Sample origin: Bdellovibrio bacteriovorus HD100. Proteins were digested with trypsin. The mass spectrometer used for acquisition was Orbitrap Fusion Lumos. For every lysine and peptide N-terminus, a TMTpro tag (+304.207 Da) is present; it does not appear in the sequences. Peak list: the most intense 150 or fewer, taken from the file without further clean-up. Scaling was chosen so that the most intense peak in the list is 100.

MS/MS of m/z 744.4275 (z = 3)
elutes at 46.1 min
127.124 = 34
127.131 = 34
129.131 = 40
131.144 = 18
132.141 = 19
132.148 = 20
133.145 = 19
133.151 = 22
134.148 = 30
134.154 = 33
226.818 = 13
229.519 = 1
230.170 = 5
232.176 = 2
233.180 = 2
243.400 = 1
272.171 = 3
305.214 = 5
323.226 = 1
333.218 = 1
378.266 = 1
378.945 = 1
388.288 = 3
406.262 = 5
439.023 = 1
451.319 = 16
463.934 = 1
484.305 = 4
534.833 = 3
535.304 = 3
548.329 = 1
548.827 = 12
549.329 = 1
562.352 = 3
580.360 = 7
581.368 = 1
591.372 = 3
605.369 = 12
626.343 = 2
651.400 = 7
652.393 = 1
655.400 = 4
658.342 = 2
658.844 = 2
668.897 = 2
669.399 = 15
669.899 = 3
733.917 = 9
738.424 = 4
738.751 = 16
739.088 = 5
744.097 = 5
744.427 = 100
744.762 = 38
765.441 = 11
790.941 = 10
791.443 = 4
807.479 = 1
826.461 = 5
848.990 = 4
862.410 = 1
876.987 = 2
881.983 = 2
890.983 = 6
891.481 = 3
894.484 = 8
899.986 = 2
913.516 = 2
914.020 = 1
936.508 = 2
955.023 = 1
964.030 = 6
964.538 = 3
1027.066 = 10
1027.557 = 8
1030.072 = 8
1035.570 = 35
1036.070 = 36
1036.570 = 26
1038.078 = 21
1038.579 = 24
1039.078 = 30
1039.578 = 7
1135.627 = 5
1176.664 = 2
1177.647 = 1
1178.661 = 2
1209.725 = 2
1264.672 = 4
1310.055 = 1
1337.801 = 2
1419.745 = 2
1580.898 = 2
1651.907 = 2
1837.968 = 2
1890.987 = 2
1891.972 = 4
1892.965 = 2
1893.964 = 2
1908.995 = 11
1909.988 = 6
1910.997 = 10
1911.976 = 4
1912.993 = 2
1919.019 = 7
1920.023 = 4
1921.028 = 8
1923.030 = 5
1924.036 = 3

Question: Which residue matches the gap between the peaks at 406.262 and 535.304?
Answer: The residue matching the gap of 129.042 is glutamate (E), residue mass 129.043.

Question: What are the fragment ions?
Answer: 451.32 -> y1 +K | 580.36 -> y2 +E | 651.40 -> y3 +A | 765.44 -> y4 +N | 894.48 -> y5 +E | 1135.63 -> y7 +LQ | 1264.67 -> y8 +E | 848.99 -> y9++ +K | 913.52 -> y10++ +E | 406.26 -> b1 +T | 535.30 -> b2 +E | 484.31 -> b3++ +K | 548.83 -> b4++ +E | 1209.73 -> b5 +L | 605.37 -> b5++ | 1337.80 -> b6 +Q | 669.40 -> b6++ | 733.92 -> b7++ +E | 790.94 -> b8++ +N | 1651.91 -> b9 +A | 826.46 -> b9++ | 890.98 -> b10++ +E | 562.35 -> y2-H2O | 881.98 -> b10-H2O++ | 378.27 -> a1 | 738.42 -> prec-H2O+++ | 738.75 -> prec-NH3+++ | 744.43 -> prec+++ | 305.21 -> whole tag | 127.12 -> reporter | 127.13 -> reporter | 129.13 -> reporter | 131.14 -> reporter | 132.14 -> reporter | 132.15 -> reporter | 133.15 -> reporter | 133.15 -> reporter | 134.15 -> reporter | 134.15 -> reporter | 549.33 -> b4++ iso1 | 581.37 -> y2 iso1 | 669.90 -> b6++ iso1 | 739.09 -> prec-NH3+++ iso1 | 744.76 -> prec+++ iso1 | 791.44 -> b8++ iso1 | 891.48 -> b10++ iso1 | 914.02 -> y10++ iso1

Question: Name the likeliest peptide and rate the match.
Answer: TEKELQENAEK - 99%

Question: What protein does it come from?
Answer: Putative haloacid dehalogenase-like hydrolase (Bd0205, Q6MR89), residues 228 to 238.

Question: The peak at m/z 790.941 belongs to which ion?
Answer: The annotation at m/z 790.941 is b8++, which stands for the first 8 residues (TEKELQEN), charge 2+.